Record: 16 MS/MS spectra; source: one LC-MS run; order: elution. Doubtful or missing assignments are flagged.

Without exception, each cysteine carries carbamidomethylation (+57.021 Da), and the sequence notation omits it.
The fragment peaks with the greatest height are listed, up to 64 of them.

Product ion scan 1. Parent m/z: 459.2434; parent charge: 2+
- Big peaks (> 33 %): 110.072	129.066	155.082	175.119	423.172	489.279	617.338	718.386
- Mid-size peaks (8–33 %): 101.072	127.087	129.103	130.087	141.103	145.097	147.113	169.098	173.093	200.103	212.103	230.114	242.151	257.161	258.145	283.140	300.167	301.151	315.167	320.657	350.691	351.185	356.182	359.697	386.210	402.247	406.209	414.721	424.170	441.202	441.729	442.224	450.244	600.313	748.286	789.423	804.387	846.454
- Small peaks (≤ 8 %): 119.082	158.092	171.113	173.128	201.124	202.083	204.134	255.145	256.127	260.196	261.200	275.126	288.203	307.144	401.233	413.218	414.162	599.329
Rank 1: AGATQSNIR
Certainty: near certain
Other contenders: nothing close
Precursor mass error: -0.4 ppm; Cleavages seen: 7 of 8; Residues the ladder does not order: A1-G2
Ions assigned: 489.28 y4, 617.34 y5, 718.39 y6, 175.12 y1, 129.07 b2, 155.08 int. AT-H2O, 101.07 a2, 200.10 b3, 350.69 y6-H2O^2, 386.21 y7-H2O^2, 414.72 y8-H2O^2, 789.42 y7, 600.31 y5-NH3, 230.11 int. TQ, 402.25 y3, 173.09 int. AT, 212.10 int. TQ-H2O, 283.14 b4-H2O, 351.19 y6-NH3^2, 359.70 y6^2, 300.17 y5-H2O^2, 450.24 precursor-H2O^2, 301.15 b4, 145.10 int. AT-CO, 315.17 int. SNI, 288.20 y2, 599.33 y5-H2O, 158.09 y1-NH3, 202.08 int. SN

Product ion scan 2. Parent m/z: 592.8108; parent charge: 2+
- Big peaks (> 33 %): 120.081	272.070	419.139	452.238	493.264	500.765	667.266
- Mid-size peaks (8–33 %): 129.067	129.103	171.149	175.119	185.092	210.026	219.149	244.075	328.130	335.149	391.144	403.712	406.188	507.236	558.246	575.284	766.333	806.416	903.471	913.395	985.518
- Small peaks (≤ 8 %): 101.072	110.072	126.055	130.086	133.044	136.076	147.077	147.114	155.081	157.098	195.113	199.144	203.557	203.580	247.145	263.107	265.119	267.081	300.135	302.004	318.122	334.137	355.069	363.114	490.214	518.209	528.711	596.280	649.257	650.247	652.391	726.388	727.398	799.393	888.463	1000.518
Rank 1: PSPPPVTTSSSK
Certainty: toss-up
Other contenders: nothing close
Ions assigned: 500.77 y10^2, 452.24 y9^2, 806.42 y8, 903.47 y9, 403.71 y8^2, 185.09 b2, 157.10 a2, 147.11 y1, 1000.52 y10, 130.09 y1-NH3

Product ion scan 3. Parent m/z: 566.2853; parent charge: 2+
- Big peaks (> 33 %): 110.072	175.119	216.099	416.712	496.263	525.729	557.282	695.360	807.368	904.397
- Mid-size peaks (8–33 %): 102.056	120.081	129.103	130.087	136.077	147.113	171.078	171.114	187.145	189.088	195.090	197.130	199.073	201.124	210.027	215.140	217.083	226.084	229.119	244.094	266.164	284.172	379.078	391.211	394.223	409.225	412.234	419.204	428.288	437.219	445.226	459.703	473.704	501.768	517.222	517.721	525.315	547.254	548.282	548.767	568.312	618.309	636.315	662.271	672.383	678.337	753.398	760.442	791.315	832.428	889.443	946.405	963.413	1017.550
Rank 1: ELGHQAPSHR
Certainty: near certain
Other contenders: nothing close
Precursor mass error: -1.8 ppm; Cleavages seen: 6 of 9; Residues the ladder does not order: Q5-A6, P7-H9
Ions assigned: 557.28 precursor-H2O^2, 695.36 y6, 110.07 imm. H, 496.26 y4, 175.12 y1, 416.71 y7^2, 445.23 y8^2, 102.06 a1, 215.14 a2, 678.34 y6-NH3, 889.44 y8, 419.20 b4-H2O, 501.77 y9^2, 195.09 int. GH, 437.22 b4, 618.31 b6-H2O, 171.11 int. LG, 409.23 a4, 832.43 y7, 636.32 b6

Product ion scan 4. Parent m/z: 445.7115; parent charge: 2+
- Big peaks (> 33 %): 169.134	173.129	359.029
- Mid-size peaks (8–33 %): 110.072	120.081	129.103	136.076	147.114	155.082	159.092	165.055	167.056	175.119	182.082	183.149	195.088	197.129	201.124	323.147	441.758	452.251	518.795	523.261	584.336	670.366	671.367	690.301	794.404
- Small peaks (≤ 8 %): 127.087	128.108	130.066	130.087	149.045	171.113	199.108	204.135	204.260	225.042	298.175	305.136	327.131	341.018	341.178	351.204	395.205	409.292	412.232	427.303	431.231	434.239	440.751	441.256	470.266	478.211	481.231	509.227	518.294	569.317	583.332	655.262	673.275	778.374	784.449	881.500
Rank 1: SIGHQWY
Certainty: toss-up
Other contenders: nothing close
Ions assigned: 173.13 a2, 323.15 int. GHQ, 182.08 y1, 136.08 imm. Y, 201.12 b2, 110.07 imm. H, 523.26 b5, 690.30 y5, 159.09 imm. W, 509.23 int. GHQW, 478.21 y3-H2O, 673.28 y5-NH3, 395.21 b4

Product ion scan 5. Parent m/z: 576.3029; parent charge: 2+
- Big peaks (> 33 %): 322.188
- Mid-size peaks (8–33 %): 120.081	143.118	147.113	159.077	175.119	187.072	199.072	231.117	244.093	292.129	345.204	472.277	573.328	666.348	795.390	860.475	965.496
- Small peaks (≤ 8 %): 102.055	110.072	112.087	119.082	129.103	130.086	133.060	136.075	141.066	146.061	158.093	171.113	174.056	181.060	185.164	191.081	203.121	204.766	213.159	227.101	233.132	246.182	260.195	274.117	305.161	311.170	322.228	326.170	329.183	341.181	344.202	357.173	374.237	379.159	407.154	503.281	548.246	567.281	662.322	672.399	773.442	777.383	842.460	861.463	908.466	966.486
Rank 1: TW[Trp->Kynurenin]STVTPEVK
Certainty: very likely
Other contenders: nothing close
Precursor mass error: +3.7 ppm; Cleavages seen: 8 of 9; Residues the ladder does not order: T1-W2
Ions assigned: 860.48 y8, 472.28 y4, 292.13 b2, 147.11 y1, 573.33 y5, 773.44 y7, 246.18 y2, 129.10 y1-H2O, 672.40 y6, 777.38 b7, 102.06 imm. E, 130.09 y1-NH3, 326.17 int. PEV, 379.16 b3, 274.12 b2-H2O, 842.46 y8-H2O, 662.32 b6-H2O

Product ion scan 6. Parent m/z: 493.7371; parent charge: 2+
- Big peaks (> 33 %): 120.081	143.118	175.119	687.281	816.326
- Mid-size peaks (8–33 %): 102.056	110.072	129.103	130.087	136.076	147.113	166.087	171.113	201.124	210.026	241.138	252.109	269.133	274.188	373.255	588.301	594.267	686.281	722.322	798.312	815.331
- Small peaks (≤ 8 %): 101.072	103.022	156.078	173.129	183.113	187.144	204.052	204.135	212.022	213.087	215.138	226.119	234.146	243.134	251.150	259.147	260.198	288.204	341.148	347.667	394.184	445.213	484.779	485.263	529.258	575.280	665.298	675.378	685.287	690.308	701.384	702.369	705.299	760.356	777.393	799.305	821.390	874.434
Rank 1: NHQDVAGVF
Certainty: likely
Other contenders: nothing close
Ions assigned: 120.08 imm. F, 166.09 y1, 722.32 b7, 110.07 imm. H, 252.11 b2, 594.27 b5, 665.30 b6, 705.30 b7-NH3, 821.39 b8, 101.07 imm. Q

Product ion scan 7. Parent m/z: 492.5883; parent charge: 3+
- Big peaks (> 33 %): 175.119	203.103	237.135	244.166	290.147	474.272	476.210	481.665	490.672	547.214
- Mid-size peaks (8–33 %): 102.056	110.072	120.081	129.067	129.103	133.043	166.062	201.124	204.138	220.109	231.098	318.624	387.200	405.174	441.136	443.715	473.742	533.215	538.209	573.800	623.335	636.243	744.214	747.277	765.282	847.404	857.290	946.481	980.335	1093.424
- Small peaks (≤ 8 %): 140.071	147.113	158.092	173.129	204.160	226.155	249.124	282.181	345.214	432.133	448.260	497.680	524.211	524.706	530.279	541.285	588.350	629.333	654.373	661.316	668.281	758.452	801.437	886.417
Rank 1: TEVSLVW[Dioxidation]NKPDR
Certainty: very likely
Other contenders: nothing close
Precursor mass error: +1.0 ppm; Cleavages seen: 7 of 11; Residues the ladder does not order: T1-E2, S4-L5, V6-W7, N8-K9
Ions assigned: 175.12 y1, 290.15 y2, 203.10 a2, 231.10 b2, 573.80 y9^2, 102.06 imm. E, 623.34 y10^2, 473.74 y7^2, 387.20 y3, 946.48 y7, 530.28 b5, 629.33 y5, 158.09 y1-NH3

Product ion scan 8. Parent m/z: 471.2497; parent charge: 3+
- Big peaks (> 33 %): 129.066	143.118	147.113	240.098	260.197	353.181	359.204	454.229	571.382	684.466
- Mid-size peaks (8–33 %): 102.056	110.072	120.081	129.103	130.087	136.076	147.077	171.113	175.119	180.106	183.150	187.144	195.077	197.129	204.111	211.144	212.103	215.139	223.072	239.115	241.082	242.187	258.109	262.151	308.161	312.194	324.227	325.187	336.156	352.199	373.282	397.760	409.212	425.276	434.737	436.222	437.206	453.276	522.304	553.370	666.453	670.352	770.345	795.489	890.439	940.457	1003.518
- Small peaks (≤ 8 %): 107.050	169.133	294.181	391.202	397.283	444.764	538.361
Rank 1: GITHIGYTD[Dehydrated]LPSR
Certainty: toss-up
Other contenders: GITHIGYT[Dehydrated]DLPSR (toss-up)
Ions assigned for the leading candidate: 359.20 y3, 143.12 a2, 136.08 imm. Y, 890.44 y8, 308.16 int. D[Dehydrated]LP, 180.11 y3^2, 1003.52 y9, 175.12 y1, 110.07 imm. H, 352.20 int. ITH, 940.46 b9, 262.15 y2, 437.21 y8-NH3^2, 522.30 b5, 171.11 b2, 670.35 y6

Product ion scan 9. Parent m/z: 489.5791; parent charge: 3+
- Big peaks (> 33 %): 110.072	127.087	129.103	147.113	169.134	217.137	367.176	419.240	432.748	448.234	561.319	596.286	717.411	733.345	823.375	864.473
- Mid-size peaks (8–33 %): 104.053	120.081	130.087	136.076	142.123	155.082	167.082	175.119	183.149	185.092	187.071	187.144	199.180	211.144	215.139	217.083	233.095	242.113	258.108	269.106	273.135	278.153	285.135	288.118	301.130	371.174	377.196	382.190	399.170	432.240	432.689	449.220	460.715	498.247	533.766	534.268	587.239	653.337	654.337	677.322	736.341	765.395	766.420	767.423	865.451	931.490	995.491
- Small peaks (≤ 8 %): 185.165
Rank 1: ITDAAMM[Oxidation]AEELKK
Certainty: toss-up
Other contenders: ITDAAM[Oxidation]MAEELKK (long shot)
Ions assigned for the leading candidate: 129.10 y1-H2O, 717.41 y6, 147.11 y1, 187.14 a2, 130.09 y1-NH3, 104.05 imm. M, 215.14 b2, 498.25 y8^2, 677.32 y12^2, 995.49 y8, 533.77 y9^2, 931.49 y8-CH4SO

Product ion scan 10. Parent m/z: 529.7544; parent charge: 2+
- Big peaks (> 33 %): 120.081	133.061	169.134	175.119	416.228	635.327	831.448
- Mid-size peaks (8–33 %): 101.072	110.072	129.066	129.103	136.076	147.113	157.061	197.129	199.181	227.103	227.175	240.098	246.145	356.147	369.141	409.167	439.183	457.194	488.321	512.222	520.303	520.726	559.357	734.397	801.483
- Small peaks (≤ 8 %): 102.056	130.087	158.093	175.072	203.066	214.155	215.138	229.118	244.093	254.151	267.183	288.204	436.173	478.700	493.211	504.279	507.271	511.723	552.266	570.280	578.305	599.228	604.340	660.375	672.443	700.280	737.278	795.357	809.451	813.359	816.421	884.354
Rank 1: GADPEETILN
Certainty: very likely
Other contenders: nothing close
Precursor mass error: +1.4 ppm; Cleavages seen: 6 of 9; Residues the ladder does not order: G1-A2, P4-E6
Ions assigned: 133.06 y1, 246.15 y2, 129.07 b2, 101.07 a2, 229.12 y2-NH3, 244.09 b3, 102.06 imm. E, 700.28 b7, 795.36 b8-H2O, 813.36 b8, 599.23 b6

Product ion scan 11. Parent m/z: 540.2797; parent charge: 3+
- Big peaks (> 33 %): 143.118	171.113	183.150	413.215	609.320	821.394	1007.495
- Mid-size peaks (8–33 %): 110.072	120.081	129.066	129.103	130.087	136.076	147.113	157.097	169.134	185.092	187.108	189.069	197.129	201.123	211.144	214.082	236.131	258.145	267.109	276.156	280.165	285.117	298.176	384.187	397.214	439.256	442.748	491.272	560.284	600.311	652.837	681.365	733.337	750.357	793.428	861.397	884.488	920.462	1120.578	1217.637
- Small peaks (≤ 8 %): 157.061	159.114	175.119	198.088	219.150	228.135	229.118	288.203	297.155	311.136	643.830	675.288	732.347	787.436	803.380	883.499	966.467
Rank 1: VAGSSPISVAW[Trp->Kynurenin]FHEK
Certainty: very likely
Other contenders: nothing close
Precursor mass error: +1.3 ppm; Cleavages seen: 13 of 14; Residues the ladder does not order: V1-A2
Ions assigned: 143.12 a2, 1007.50 y8, 821.39 y6, 171.11 b2, 183.15 int. PI-CO, 609.32 y10^2, 413.22 y3, 1217.64 y10, 120.08 imm. F, 920.46 y7, 211.14 int. PI, 147.11 y1, 750.36 y5, 560.28 y4, 187.11 int. SV, 129.10 y1-H2O, 298.18 int. SPI, 1120.58 y9, 267.11 int. HE, 280.17 int. SPI-H2O, 110.07 imm. H, 130.09 y1-NH3, 733.34 y5-NH3, 258.15 y2-H2O, 201.12 int. IS, 129.07 int. AG, 384.19 b5-H2O, 185.09 int. SP, 276.16 y2, 157.10 int. SP-CO, 652.84 y11^2, 600.31 y10-H2O^2, 159.11 int. SV-CO, 732.35 y5-H2O, 228.14 b3, 643.83 y11-H2O^2, 297.16 b4-H2O, 803.38 y6-H2O

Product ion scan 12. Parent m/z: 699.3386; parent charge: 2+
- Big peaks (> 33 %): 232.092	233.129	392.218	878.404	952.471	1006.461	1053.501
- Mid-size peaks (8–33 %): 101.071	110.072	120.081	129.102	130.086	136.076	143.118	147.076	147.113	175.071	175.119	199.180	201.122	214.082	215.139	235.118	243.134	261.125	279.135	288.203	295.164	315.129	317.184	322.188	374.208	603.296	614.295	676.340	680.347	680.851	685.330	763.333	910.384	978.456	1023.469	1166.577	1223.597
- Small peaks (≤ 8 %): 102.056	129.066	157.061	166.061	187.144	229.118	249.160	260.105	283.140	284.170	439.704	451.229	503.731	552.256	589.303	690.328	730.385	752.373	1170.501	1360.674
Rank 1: SSGLTD[Dehydrated]GIAYEFR
Certainty: toss-up
Other contenders: SSGLT[Dehydrated]DGIAYEFR (toss-up)
Ions assigned for the leading candidate: 1053.50 y9, 232.09 b3, 214.08 b3-H2O, 685.33 y5, 175.12 y1, 136.08 imm. Y, 322.19 y2, 614.30 y4, 1223.60 y11, 120.08 imm. F, 175.07 b2, 147.08 a2, 603.30 y11-H2O^2, 1166.58 y10, 102.06 imm. E, 451.23 y3, 690.33 precursor-H2O^2, 157.06 b2-H2O

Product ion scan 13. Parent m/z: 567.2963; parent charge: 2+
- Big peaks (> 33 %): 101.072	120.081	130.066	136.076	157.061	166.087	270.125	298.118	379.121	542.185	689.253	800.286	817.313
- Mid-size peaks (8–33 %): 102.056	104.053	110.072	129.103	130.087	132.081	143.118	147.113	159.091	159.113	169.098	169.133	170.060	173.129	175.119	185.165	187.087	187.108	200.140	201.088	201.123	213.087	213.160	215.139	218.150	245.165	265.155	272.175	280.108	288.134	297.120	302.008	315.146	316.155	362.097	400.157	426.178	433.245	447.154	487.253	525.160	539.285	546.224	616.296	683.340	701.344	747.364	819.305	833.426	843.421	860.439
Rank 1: SVEVAAGSPAVF
Certainty: very likely
Other contenders: nothing close
Precursor mass error: +1.4 ppm; Cleavages seen: 4 of 11; Residues the ladder does not order: S1-V2, E3-S8, P9-A10
Ions assigned: 120.08 imm. F, 166.09 y1, 159.11 a2, 187.11 b2, 102.06 imm. E, 169.10 b2-H2O, 683.34 b8-H2O, 701.34 b8, 265.16 y2, 433.25 y4, 539.29 b6-H2O

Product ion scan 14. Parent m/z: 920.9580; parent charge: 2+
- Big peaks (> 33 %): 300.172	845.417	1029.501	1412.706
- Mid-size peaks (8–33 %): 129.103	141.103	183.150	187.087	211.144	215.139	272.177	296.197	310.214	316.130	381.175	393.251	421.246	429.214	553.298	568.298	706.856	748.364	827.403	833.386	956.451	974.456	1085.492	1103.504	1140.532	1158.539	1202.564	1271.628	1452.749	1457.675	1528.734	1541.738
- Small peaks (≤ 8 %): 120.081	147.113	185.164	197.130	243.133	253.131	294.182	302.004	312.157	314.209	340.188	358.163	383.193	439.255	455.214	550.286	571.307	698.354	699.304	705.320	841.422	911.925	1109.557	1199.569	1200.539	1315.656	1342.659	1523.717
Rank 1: LWEPLVEEPPADQW[Trp->Kynurenin]K
Certainty: very likely
Other contenders: nothing close
Precursor mass error: -1.6 ppm; Cleavages seen: 9 of 14; Residues the ladder does not order: L1-W2, P10-W14
Ions assigned: 845.42 y7, 300.17 b2, 1412.71 y12, 1103.50 y9, 211.14 int. PL, 706.86 y12^2, 1202.56 y10, 272.18 a2, 568.30 int. PLVEE, 310.21 int. PLV, 129.10 y1-H2O, 183.15 int. PL-CO, 974.46 y8, 429.21 b3, 1541.74 y13, 316.13 int. WE, 827.40 y7-H2O, 1085.49 y9-H2O, 956.45 y8-H2O, 381.18 int. PPAD, 748.36 y6, 439.26 int. EPLV, 358.16 int. VEE, 147.11 y1, 1315.66 y11, 340.19 int. EPL, 455.21 int. VEEP

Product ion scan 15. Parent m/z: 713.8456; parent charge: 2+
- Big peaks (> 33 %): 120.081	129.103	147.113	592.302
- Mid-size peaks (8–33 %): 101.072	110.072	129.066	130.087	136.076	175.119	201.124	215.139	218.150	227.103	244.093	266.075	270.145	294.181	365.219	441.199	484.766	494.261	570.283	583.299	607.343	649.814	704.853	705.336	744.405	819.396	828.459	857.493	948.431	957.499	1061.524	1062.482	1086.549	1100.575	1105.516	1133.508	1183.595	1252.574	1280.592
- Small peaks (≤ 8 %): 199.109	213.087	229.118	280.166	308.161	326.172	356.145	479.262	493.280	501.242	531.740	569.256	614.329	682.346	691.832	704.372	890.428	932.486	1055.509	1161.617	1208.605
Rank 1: unknown

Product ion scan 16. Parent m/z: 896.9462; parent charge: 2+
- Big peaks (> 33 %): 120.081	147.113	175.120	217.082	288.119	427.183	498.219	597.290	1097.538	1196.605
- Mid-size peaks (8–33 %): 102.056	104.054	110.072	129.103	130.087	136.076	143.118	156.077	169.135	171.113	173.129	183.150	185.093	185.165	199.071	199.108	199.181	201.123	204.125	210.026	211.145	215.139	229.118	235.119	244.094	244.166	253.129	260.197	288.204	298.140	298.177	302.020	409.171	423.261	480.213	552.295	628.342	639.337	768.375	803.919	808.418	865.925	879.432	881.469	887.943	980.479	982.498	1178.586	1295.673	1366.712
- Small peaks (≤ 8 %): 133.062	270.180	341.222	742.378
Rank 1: EVSE[Dehydrated]AVVDTLESEYLK
Certainty: toss-up
Other contenders: EVS[Dehydrated]EAVVDTLESEYLK (toss-up)
Ions assigned for the leading candidate: 498.22 b5, 1196.61 y10, 1097.54 y9, 427.18 b4, 597.29 b6, 147.11 y1, 217.08 int. DT, 136.08 imm. Y, 199.07 int. SE[Dehydrated], 129.10 y1-H2O, 409.17 b4-H2O, 201.12 a2, 130.09 y1-NH3, 1295.67 y11, 298.14 b3-H2O, 639.34 y5, 423.26 y3, 887.94 precursor-H2O^2, 768.38 y6, 171.11 int. AV, 480.21 b5-H2O, 102.06 a1, 260.20 y2, 143.12 int. AV-CO, 1178.59 y10-H2O, 881.47 y7, 215.14 int. TL, 1366.71 y12, 229.12 b2, 270.18 int. AVV

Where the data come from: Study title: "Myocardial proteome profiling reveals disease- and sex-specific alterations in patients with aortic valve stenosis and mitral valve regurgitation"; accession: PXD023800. The sample analysed here came from Homo sapiens. Left ventricular myocardial biopsies from patients with aortic valve stenosis, mitral valve regurgitation and healthy donor hearts were profiled by label-free proteomics to find disease- and sex-specific protein changes. Individual samples were measured on an Orbitrap Fusion, and a pooled reference peptide mix from all groups was measured on a Q Exactive HF-X. Enzymatic digestion was performed using trypsin. Fragmentation method: HCD.